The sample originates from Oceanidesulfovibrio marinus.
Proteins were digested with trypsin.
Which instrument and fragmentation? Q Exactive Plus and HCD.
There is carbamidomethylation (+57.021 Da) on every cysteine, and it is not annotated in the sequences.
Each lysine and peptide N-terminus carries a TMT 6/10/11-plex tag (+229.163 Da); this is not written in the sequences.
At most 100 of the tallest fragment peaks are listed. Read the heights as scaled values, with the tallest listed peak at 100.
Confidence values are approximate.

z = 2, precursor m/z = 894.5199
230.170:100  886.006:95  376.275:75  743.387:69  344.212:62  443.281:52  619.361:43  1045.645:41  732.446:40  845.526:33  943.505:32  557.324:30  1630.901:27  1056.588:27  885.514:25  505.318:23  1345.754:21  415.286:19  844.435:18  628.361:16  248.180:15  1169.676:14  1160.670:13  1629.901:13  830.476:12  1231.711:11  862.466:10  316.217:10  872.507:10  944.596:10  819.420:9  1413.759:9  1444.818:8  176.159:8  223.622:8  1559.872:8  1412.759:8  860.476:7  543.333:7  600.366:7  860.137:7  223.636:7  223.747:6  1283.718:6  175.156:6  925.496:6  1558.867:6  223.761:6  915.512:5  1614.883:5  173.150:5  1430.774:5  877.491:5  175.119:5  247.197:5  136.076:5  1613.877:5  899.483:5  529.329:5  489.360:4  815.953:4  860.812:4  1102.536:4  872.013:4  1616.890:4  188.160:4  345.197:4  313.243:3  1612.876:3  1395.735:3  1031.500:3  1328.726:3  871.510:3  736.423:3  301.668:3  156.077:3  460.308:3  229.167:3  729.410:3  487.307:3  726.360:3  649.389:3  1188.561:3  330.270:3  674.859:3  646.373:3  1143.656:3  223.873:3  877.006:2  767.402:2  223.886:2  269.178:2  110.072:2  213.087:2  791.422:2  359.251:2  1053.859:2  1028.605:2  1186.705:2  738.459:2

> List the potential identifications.
NVNADTVILNEK
Reliability: firm

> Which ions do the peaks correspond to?
230.170  tag ion
316.217  a1
344.212  b1
359.251  y1-NH3
376.275  y1
415.286  a2
443.281  b2
487.307  y2-H2O
505.318  y2
529.329  a3
557.324  b3
600.366  a4
619.361  y3
628.361  b4
726.360  b5-NH3
732.446  y4
743.387  b5
844.435  b6
845.526  y5
885.514  precursor-H2O++
886.006  precursor-NH3++
915.512  a7
925.496  b7-H2O
943.505  b7
944.596  y6
1045.645  y7
1056.588  b8
1160.670  y8
1169.676  b9
1231.711  y9
1283.718  b10
1328.726  y10-NH3
1345.754  y10
1395.735  b11-NH3
1412.759  b11
1413.759  b11 isotope
1444.818  y11